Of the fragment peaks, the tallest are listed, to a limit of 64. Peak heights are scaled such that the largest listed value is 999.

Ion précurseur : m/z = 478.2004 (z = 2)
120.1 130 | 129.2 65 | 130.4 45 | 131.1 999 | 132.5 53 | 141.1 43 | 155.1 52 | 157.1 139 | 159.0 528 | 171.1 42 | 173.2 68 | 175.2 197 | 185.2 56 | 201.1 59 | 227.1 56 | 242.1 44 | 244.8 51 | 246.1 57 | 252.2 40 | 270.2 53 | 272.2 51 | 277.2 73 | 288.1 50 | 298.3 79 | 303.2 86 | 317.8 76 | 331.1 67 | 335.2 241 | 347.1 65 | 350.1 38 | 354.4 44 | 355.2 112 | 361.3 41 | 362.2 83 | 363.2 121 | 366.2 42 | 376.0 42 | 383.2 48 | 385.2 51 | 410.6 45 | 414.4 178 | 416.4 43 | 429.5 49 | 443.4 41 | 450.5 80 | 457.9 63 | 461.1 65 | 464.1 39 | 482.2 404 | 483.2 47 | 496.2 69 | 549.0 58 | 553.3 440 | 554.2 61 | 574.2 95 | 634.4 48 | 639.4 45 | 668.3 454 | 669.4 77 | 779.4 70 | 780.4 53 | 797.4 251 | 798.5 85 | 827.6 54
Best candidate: SAEDAFC(+57.02)R 99%
PTMs: carbamidomethylation on C7
Theoretical neutral mass: 954.3865 Da
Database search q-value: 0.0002
Fragment ions: 120.1: imm F; 131.1: a2+; 141.1: b2-H2O+; 157.1: y1-H2O+; 159.0: b2+; 175.2: y1+; 270.2: b3-H2O+; 277.2: y4++; 288.1: b3+; 335.2: y2+; 385.2: b4-H2O+; 482.2: y3+; 483.2: y3+ 13C; 553.3: y4+; 554.2: y4+ 13C; 668.3: y5+; 669.4: y5+ 13C; 779.4: y6-H2O+; 797.4: y6+; 798.5: y6+ 13C

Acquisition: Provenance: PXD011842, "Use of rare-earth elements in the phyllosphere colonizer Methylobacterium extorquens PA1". Taxon: Methylorubrum extorquens PA1. Recorded for this sample: strain: PA1; material: bacterial cells. Digestion protease: trypsin. Acquisition: HCD on Orbitrap Fusion. Fragment tolerance: 0.5 m/z.